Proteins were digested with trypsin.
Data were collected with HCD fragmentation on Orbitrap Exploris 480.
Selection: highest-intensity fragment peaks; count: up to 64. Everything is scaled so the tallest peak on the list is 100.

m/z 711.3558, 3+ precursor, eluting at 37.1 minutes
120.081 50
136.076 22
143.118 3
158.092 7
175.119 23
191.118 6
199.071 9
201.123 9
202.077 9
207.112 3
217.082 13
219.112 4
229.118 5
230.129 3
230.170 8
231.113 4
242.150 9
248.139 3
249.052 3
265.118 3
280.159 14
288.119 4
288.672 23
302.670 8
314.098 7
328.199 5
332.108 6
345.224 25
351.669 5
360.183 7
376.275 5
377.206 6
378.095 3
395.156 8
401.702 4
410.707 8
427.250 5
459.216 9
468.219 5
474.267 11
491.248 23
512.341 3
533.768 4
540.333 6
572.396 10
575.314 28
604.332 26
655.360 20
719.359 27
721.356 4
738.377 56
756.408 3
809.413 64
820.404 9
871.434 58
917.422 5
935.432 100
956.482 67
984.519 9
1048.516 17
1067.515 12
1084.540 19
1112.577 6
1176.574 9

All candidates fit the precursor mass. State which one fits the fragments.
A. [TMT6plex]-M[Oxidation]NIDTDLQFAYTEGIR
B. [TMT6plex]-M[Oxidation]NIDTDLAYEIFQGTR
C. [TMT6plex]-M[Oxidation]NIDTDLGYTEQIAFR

Select A ([TMT6plex]-M[Oxidation]NIDTDLQFAYTEGIR).

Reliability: near certain, 99%
Peak identities:
* 935.432 = b6
* 956.482 = y8
* 809.413 = y7
* 871.434 = b6-CH4SO
* 738.377 = y6
* 120.081 = Imm-F
* 575.314 = y5
* 719.359 = b4
* 604.332 = b3
* 345.224 = y3
* 491.248 = b2
* 175.119 = y1
* 136.076 = Imm-Y
* 655.360 = b4-CH4SO
* 1084.540 = y9
* 1048.516 = b7
* 217.082 = internal DT
* 1067.515 = y9-NH3
* 474.267 = y4
* 201.123 = internal ID-CO
* 1176.574 = b8
* 820.404 = b5
* 242.150 = internal LQ
* 984.519 = b7-CH4SO
* 199.071 = internal DT-H2O
* 230.170 = intact tag
* 314.098 = internal DTD-H2O
* 158.092 = y1-NH3
* 1112.577 = b8-CH4SO
* 191.118 = internal FA-CO
* 377.206 = b1
* 332.108 = internal DTD
* 540.333 = b3-CH4SO
* 229.118 = internal ID
* 427.250 = b2-CH4SO
* 917.422 = b6-H2O
* 328.199 = y3-NH3
* 219.112 = internal FA
* 288.119 = internal TEG
* 533.768 = y9-H2O 2+
* 721.356 = y6-NH3
* 756.408 = b5-CH4SO
* 265.118 = internal YT